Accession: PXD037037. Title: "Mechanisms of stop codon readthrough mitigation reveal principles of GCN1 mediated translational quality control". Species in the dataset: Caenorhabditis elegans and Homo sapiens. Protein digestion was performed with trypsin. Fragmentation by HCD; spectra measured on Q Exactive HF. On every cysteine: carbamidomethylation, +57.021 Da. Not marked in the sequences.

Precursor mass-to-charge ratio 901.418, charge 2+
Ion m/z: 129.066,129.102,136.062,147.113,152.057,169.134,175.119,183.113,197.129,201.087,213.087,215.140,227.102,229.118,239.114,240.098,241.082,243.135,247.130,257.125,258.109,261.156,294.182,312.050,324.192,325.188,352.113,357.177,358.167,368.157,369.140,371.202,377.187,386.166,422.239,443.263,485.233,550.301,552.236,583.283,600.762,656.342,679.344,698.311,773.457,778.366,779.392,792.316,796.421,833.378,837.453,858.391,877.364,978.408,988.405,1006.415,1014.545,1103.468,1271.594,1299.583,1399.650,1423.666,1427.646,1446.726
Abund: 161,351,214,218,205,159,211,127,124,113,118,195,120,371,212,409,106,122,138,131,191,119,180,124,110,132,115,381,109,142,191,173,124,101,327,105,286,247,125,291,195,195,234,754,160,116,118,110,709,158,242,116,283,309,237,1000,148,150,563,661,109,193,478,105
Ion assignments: no assignments
Peptide: unidentified
Neutral mass: 1800.821 Da